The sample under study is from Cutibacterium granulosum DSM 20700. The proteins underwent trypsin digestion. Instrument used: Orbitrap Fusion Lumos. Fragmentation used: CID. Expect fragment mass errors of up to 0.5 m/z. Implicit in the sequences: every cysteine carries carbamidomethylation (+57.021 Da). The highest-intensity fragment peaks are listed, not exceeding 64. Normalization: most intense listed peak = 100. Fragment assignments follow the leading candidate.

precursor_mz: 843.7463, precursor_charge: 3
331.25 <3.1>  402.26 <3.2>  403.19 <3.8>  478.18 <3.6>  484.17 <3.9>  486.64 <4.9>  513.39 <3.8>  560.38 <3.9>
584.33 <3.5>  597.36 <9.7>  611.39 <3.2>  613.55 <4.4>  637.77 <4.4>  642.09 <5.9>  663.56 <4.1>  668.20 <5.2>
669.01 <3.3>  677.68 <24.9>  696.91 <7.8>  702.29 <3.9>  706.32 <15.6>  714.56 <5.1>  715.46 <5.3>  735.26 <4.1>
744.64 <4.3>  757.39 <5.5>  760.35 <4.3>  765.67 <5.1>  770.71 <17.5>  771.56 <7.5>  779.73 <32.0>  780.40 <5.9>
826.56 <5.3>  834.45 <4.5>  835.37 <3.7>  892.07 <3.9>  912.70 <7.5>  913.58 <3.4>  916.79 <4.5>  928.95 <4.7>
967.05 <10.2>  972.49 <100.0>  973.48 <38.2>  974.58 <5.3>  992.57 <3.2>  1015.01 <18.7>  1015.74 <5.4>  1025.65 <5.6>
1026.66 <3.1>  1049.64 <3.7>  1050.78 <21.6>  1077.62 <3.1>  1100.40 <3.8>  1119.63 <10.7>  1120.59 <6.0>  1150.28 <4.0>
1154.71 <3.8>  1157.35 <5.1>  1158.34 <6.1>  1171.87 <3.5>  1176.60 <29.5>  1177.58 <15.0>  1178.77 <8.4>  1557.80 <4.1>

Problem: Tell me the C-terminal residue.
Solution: R (arginine).

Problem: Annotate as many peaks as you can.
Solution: y5 597.36; y6 760.35; y8 972.49; y9 1119.63; y9^2 560.38; y10 1176.60; b5 513.39; b9 912.70; b10 1025.65; b11 1154.71; b12^2 642.09; b13^2 677.68; b14^2 706.32; b15 1557.80; b15^2 779.73; b18^2 967.05; b15-H2O^2 770.71; b9 iso1 913.58; y8 iso1 973.48; b10 iso1 1026.66; y9 iso1 1120.59; y10 iso1 1177.58

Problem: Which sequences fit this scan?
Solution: RGLDAVQTALEQAGFPDYGSFMR
Reliability: confident

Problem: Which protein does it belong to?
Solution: Aerotaxis receptor Aer (H641_04578, U1GFM5), residues 148 to 170; the same sequence is also encoded elsewhere (other genes: 1).